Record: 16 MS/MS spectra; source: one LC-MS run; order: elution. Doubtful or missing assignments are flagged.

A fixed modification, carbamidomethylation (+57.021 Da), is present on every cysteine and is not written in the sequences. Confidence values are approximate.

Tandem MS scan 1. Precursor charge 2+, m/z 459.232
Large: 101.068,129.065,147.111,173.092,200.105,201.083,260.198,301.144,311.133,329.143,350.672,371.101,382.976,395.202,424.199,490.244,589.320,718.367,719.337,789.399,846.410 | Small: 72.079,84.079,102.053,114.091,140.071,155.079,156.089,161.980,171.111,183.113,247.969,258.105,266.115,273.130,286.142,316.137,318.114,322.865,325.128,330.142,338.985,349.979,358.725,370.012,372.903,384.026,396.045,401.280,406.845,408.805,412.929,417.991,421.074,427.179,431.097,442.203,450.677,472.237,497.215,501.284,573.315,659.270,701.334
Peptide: AGAEVN(+0.98)DIK [fairly high, 95%]
Assignments: 147.111: y1, 260.198: y2, 490.244: y4, 589.320: y5, 718.367: y6, 789.399: y7, 395.202: y7++, 846.410: y8, 129.065: b2, 200.105: b3, 329.143: b4, 472.237: y4-H2O, 701.334: y6-NH3, 350.672: y6-H2O++, 311.133: b4-H2O, 72.079: V immonium, 102.053: E immonium

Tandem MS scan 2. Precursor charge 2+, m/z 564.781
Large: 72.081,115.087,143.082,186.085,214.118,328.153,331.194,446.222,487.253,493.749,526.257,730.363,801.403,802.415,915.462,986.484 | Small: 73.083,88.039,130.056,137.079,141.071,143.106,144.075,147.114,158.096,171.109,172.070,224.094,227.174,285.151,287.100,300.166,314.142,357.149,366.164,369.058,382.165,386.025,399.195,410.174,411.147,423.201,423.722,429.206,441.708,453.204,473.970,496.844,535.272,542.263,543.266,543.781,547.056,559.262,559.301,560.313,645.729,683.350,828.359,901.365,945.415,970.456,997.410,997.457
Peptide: (+43.01)-VANAGNLDPSK [fairly high, 85%]; alternatively none of these [very low, 15%]
Assignments: 147.114: y1, 331.194: y3, 446.222: y4, 559.301: y5, 730.363: y7, 801.403: y8, 915.462: y9, 986.484: y10, 493.749: y10++, 143.082: b1, 214.118: b2, 399.195: b4, 683.350: b7, 429.206: y4-NH3, 382.165: b4-NH3, 115.087: a1, 300.166: a3, 144.075: GN-CO internal, 172.070: GN internal, 186.085: AN internal, 314.142: ANAG internal, 357.149: NAGN internal, 72.081: V immonium, 88.039: D immonium, 73.083: V immonium 13C

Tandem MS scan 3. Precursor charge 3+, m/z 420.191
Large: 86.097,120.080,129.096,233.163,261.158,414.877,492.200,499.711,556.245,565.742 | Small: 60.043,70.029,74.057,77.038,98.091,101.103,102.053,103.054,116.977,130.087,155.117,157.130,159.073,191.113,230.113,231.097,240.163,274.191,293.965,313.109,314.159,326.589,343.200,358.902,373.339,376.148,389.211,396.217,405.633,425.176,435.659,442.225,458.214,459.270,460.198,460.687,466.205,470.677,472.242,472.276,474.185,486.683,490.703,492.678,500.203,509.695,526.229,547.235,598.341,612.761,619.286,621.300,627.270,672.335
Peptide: unidentified

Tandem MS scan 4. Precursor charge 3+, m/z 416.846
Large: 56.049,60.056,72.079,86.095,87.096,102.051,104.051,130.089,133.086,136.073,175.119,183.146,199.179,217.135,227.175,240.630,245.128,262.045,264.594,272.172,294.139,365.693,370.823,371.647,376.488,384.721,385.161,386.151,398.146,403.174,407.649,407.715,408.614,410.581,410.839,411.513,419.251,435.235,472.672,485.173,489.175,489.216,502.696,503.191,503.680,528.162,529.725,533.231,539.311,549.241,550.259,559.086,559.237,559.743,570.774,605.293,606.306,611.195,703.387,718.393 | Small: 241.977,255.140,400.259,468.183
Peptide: MLSESIDYPR + a calcium ion in place of two protons (+37.947 Da) (site open) [fairly high, 90%]
Assignments: 175.119: y1, 272.172: y2, 435.235: y3, 550.259: y4, 502.696: y8++, 559.237: y9++, 245.128: b2, 255.140: y2-NH3, 533.231: y4-NH3, 217.135: a2, 410.839: p-H2O+++, 86.095: L/I immonium, 104.051: M immonium, 136.073: Y immonium, 559.743: y9++ 13C

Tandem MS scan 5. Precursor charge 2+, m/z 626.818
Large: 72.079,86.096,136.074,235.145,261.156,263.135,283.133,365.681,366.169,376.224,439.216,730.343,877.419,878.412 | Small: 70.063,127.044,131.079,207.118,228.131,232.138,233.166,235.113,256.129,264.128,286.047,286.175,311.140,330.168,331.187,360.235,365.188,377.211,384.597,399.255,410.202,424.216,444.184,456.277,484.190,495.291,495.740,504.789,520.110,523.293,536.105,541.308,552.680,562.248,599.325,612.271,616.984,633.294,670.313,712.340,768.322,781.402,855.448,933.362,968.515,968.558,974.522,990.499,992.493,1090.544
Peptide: YVLFPATNN(+0.98)GR [fairly high, 95%]
Assignments: 232.138: y2, 562.248: y5, 633.294: y6, 730.343: y7, 365.681: y7++, 877.419: y8, 439.216: y8++, 990.499: y9, 263.135: b2, 376.224: b3, 523.293: b4, 444.184: y4-NH3, 712.340: y7-H2O, 235.145: a2, 70.063: P immonium, 72.079: V immonium, 86.096: L/I immonium, 136.074: Y immonium

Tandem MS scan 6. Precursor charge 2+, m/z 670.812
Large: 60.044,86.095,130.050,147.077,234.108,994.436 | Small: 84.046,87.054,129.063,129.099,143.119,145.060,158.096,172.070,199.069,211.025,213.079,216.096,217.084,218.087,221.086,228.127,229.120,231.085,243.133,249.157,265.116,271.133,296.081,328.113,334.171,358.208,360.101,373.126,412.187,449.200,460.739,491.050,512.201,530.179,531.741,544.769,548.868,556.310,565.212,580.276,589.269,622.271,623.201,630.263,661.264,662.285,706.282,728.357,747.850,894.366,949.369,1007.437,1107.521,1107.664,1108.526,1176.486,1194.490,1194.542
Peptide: YGILSTEDDISQ [high, 99%]
Assignments: 147.077: y1, 234.108: y2, 706.282: y6, 894.366: y8, 1007.437: y9, 334.171: b3, 994.436: b9, 1107.521: b10, 1194.542: b11, 130.050: y1-NH3, 216.096: y2-H2O, 217.084: y2-NH3, 229.120: DI internal, 360.101: EDD internal, 60.044: S immonium, 86.095: L/I immonium, 1108.526: b10 13C

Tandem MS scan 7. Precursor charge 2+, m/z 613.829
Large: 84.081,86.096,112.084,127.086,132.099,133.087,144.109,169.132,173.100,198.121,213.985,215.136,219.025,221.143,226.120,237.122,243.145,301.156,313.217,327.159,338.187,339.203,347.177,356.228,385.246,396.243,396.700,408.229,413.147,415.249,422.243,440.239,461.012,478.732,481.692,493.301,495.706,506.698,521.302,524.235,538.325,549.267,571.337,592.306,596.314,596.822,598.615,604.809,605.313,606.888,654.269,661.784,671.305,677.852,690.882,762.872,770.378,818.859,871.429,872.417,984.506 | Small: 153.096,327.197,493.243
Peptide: K(+43.01)ALTVFGEYR [fairly high, 90%]
Assignments: 338.187: y2, 671.305: y5, 770.378: y6, 871.429: y7, 984.506: y8, 243.145: b2, 356.228: b3, 327.159: y5-H2O++, 226.120: b2-NH3, 339.203: b3-NH3, 538.325: b5-H2O, 605.313: p-NH3++, 86.096: L/I immonium

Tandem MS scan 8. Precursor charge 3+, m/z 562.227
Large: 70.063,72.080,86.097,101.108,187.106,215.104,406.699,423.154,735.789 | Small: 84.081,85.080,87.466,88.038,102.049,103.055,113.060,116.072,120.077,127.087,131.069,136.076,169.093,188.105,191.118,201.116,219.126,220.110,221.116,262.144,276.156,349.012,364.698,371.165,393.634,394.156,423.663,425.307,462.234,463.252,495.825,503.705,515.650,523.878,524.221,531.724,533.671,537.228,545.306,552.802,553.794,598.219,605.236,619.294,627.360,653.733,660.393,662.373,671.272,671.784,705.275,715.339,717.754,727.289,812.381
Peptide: not identified

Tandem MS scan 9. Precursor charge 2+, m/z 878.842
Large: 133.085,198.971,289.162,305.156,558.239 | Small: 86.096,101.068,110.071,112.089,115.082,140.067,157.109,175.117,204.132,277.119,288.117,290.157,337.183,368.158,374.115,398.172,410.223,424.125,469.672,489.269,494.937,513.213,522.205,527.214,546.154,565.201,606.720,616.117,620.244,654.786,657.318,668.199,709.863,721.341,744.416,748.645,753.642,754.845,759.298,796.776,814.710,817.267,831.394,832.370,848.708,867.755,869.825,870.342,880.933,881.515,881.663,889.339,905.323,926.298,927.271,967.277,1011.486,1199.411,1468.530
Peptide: SYFEMMDSSVPGDNR and a sodium ion in place of a proton (+21.982 Da), position not fixed by the fragments [very low, 35%]; alternatively none of these [medium, 65%]
Assignments: 175.117: y1, 289.162: y2, 831.394: y8, 398.172: b3, 527.214: b4, 926.298: b7, 1468.530: b13, 157.109: y1-H2O, 870.342: p-NH3++

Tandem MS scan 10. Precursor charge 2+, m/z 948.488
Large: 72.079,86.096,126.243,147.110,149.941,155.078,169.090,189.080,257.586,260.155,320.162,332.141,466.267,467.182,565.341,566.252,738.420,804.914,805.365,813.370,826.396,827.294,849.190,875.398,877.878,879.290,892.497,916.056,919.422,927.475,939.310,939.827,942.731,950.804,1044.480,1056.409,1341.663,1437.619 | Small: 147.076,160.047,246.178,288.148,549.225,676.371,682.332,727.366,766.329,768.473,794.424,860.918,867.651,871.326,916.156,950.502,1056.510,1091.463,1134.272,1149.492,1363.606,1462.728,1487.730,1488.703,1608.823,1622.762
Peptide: TSVPGIVGEPAETAVGYVK + a sodium ion in place of a proton (+21.982 Da) (site open) [low, 40%]; alternatively none of these [low, 60%]
Assignments: 147.110: y1, 246.178: y2, 466.267: y4, 565.341: y5, 1341.663: y13, 1608.823: y16, 804.914: y16++, 1487.730: b16, 260.155: a3, 320.162: VGY internal, 72.079: V immonium, 86.096: L/I immonium

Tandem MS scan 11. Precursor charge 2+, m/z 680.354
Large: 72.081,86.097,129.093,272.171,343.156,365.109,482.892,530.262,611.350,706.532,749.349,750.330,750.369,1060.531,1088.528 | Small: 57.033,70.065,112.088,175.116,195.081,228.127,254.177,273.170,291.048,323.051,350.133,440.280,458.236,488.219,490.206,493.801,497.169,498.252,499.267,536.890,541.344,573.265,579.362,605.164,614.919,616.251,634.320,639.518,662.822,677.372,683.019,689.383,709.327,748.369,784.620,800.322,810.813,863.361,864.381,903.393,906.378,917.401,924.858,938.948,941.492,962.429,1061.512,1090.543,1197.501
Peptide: not identified

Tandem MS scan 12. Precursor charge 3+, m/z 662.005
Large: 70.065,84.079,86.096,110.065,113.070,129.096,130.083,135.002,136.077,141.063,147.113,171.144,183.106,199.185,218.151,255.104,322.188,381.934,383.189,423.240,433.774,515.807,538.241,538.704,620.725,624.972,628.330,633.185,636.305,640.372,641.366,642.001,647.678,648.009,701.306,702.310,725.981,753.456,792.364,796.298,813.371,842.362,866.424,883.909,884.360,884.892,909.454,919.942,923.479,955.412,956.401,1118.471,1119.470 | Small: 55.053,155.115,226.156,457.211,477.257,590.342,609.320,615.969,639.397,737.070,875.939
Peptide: (+43.01)-PIEDRDDAYLITHALAK [fairly high, 90%]
Assignments: 147.113: y1, 218.151: y2, 640.372: y6, 753.456: y7, 433.774: y8++, 141.063: b1, 383.189: b3, 884.360: b7, 955.412: b8, 1118.471: b9, 130.083: y1-NH3, 636.305: b5-H2O, 113.070: a1, 226.156: a2, 322.188: HAL internal, 70.065: P immonium, 84.079: K-NH3 immonium, 86.096: L/I immonium, 136.077: Y immonium, 1119.470: b9 13C

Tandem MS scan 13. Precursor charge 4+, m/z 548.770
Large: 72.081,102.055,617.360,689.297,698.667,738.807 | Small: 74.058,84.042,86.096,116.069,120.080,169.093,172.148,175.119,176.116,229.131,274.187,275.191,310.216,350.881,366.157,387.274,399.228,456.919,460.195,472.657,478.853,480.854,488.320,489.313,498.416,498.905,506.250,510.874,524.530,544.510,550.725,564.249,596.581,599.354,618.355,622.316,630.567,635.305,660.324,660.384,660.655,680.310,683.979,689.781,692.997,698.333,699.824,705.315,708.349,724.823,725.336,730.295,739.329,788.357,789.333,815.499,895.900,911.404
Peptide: VNDFVAHGTPSVDVVETLVR with a calcium ion in place of two protons (+37.947 Da) (unlocalised) [low, 40%]; alternatively none of these [low, 60%]
Assignments: 175.119: y1, 274.187: y2, 387.274: y3, 488.320: y4, 617.360: y5, 815.499: y7, 660.324: y18+++, 698.333: y19+++, 689.297: b13++, 788.357: b15++, 599.354: y5-H2O, 544.510: p-NH3++++, 72.081: V immonium, 86.096: L/I immonium, 102.055: E immonium, 120.080: F immonium, 660.655: y18+++ 13C, 698.667: y19+++ 13C

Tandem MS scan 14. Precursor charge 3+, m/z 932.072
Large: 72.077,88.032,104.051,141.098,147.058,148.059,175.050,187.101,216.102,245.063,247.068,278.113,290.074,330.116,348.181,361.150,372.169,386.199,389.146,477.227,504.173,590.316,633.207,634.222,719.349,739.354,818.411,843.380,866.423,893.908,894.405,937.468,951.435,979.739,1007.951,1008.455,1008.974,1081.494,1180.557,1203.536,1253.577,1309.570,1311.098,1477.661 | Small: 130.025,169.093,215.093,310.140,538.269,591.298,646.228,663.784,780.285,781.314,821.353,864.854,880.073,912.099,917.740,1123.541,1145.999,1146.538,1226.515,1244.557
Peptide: (+43.01)-MDVDEFIDTHAPAEGGEAFELENSK [fairly high, 90%]
Assignments: 348.181: y3, 477.227: y4, 590.316: y5, 719.349: y6, 866.423: y7, 937.468: y8, 1123.541: y10, 1180.557: y11, 1309.570: y12, 1477.661: y14, 739.354: y14++, 843.380: y16++, 893.908: y17++, 951.435: y18++, 1007.951: y19++, 1081.494: y20++, 1145.999: y21++, 1203.536: y22++, 175.050: b1, 290.074: b2, 389.146: b3, 504.173: b4, 633.207: b5, 780.285: b6, 864.854: b16++, 1244.557: y23-NH3++, 147.058: a1, 361.150: a3, 104.051: M immonium, 894.405: y17++ 13C, 1008.455: y19++ 13C

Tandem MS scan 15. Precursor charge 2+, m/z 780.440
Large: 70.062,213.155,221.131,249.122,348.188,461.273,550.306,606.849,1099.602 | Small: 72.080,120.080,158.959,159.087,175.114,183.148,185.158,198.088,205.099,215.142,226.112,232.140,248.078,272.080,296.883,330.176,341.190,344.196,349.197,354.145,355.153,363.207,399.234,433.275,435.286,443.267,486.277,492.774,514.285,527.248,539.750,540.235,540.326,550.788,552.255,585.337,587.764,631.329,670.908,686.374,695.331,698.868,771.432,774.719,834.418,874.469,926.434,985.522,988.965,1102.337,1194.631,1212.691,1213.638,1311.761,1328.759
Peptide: TFVLPQELTSLVGR [medium, 75%]; alternatively none of these [very low, 25%]
Assignments: 232.140: y2, 1099.602: y10, 550.306: y10++, 1212.691: y11, 606.849: y11++, 1311.761: y12, 249.122: b2, 348.188: b3, 461.273: b4, 686.374: b6, 1328.759: b12, 985.522: y9-NH3, 492.774: y9-H2O++, 330.176: b3-H2O, 443.267: b4-H2O, 540.326: b5-H2O, 221.131: a2, 433.275: a4, 771.432: p-H2O++, 72.080: V immonium, 120.080: F immonium

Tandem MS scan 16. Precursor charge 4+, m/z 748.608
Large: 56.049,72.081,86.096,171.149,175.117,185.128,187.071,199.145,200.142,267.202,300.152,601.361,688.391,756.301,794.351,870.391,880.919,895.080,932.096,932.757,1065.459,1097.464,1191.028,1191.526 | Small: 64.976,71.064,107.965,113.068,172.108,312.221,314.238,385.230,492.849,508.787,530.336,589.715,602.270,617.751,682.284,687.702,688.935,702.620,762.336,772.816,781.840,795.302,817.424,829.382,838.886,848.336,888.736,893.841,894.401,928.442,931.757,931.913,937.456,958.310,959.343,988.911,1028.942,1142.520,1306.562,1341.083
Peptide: VVIADLPGVADDELDVTLDADESALELR, carrying a calcium ion in place of two protons (+37.947 Da) at an undetermined site [low, 40%]; alternatively none of these [low, 60%]
Assignments: 175.117: y1, 530.336: y4, 601.361: y5, 688.391: y6, 817.424: y7, 1028.942: y18++, 1142.520: y21++, 1191.028: y22++, 199.145: b2, 312.221: b3, 171.149: a2, 185.128: IA internal, 187.071: AD internal, 300.152: IAD internal, 72.081: V immonium, 86.096: L/I immonium, 1191.526: y22++ 13C

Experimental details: Taxon: Haloferax mediterranei ATCC 33500. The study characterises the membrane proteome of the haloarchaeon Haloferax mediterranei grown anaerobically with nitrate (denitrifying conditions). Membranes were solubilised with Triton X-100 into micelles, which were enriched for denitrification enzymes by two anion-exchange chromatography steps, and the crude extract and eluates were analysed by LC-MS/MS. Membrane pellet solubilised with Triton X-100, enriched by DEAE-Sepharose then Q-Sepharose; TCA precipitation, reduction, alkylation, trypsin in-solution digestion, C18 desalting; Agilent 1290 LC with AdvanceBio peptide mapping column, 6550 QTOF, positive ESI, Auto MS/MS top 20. Sample conditions: strain: R-4 (ATCC 33500); material: membrane fraction (detergent micelles); genotype: wild type; treatment: anaerobic with 50 mM nitrate (denitrifying); time: 6 days anaerobic incubation; medium: 20% salt water with 0.5% yeast extract; extract: Triton X-100 solubilised membrane proteins; method: reversed-phase peptide LC, positive ESI QTOF, Auto MS/MS. Digestion protease: trypsin. Method used for fragmentation: CID.